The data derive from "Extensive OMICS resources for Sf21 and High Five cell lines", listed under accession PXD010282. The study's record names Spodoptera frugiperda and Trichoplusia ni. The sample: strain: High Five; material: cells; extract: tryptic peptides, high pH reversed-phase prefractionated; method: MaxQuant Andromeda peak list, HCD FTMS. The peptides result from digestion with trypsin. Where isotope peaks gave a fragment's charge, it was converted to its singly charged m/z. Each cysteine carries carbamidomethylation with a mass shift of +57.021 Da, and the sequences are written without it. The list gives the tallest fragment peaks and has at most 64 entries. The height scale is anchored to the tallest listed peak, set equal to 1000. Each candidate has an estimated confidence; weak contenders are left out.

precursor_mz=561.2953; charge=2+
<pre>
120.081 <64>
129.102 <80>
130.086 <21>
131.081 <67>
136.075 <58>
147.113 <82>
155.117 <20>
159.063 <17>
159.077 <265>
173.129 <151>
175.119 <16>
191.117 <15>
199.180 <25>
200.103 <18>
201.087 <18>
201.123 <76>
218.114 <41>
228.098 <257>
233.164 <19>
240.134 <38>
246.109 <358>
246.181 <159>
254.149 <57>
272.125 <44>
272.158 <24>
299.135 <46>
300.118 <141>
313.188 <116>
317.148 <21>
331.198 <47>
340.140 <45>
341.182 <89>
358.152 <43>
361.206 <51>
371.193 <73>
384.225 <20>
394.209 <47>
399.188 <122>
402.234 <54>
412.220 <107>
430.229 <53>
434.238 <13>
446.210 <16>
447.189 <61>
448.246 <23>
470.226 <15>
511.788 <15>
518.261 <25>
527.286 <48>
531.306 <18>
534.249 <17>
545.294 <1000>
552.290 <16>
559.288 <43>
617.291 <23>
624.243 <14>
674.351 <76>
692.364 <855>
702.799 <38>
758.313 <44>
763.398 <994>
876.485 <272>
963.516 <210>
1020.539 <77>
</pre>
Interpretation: TGSLAFPSDVK
Assignment confidence: near certain, 99%
Calculated monoisotopic mass: 1120.5764 Da; Precursor error: -0.3 ppm; Intensity explained: 85%; Protein match: NADPH-dependent diflavin oxidoreductase 1 (LOC113494677, A0A7E5VKQ7); Protein's organism: Trichoplusia ni; Residues whose order the peaks leave open: none
Interpreted peaks:
m/z 147.113: y1
m/z 246.181: y2
m/z 361.206: y3
m/z 448.246: y4
m/z 545.294: y5
m/z 692.364: y6
m/z 763.398: y7
m/z 876.485: y8
m/z 963.516: y9
m/z 1020.539: y10
m/z 159.077: b2
m/z 246.109: b3
m/z 430.229: b5
m/z 674.351: b7
m/z 129.102: y1-H2O
m/z 130.086: y1-NH3
m/z 527.286: y5-H2O
m/z 228.098: b3-H2O
m/z 341.182: b4-H2O
m/z 412.220: b5-H2O
m/z 559.288: b6-H2O
m/z 131.081: a2
m/z 218.114: a3
m/z 402.234: a5
m/z 552.290: prec-H2O^2
m/z 173.129: internal SL-CO
m/z 201.123: internal SL
m/z 300.118: internal PSD
m/z 399.188: internal PSDV
m/z 447.189: internal FPSD
m/z 120.081: imm. F